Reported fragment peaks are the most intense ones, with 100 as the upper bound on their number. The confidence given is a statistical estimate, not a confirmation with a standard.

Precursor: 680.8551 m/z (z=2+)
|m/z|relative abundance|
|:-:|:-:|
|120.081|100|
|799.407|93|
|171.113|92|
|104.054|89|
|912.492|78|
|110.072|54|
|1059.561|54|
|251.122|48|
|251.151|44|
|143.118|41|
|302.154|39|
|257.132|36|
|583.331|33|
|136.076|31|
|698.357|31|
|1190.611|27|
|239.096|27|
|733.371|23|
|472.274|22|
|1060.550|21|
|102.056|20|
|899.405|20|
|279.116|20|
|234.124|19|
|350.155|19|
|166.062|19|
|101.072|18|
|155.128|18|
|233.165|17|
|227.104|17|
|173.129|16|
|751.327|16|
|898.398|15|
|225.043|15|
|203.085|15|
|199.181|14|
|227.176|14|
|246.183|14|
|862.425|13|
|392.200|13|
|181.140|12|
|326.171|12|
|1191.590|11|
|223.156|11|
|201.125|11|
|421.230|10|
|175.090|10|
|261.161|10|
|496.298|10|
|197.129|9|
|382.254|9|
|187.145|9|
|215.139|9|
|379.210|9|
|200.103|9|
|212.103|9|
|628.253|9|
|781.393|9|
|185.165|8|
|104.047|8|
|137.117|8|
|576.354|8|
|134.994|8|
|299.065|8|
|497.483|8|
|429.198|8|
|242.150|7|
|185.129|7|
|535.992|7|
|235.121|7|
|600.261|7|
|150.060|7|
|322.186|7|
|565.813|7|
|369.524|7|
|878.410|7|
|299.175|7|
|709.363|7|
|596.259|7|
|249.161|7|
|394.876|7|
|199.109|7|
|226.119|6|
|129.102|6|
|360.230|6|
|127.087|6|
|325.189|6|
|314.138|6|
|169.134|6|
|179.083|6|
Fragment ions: 155.128 y1 +K(+8), 382.254 y3 +NI, 496.298 y4 +N, 583.331 y5 +S, 698.357 y6 +D, 799.407 y7 +T, 912.492 y8 +L, 1059.561 y9 +F, 1190.611 y10 +M, 171.113 b2 +VA, 302.154 b3 +M, 137.117 y1-H2O, 781.393 y7-H2O, 143.118 a2, 175.090 AM-CO internal, 187.145 LT-CO internal, 197.129 LT-H2O internal, 203.085 AM internal, 215.139 LT internal, 233.165 FL-CO internal, 251.122 MF-CO internal, 261.161 FL internal, 279.116 MF internal, 350.155 AMF internal, 392.200 MFL internal, 104.054 imm M, 120.081 imm F
Candidate sequences:
1) VAMFLTDSNNIK(+8) [0.99]
Precursor mass error: +0.6 ppm
Intensity explained: 53%
Bond coverage: 9 of 11
From protein: Lysine--tRNA ligase (KARS1, Q15046)
Residues: 554-565
Residues the ladder does not order: V1-A2, N10-I11

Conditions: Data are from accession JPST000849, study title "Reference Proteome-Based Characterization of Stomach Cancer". The material is from Homo sapiens. The proteins had been digested by trypsin. Setup: Q Exactive, HCD.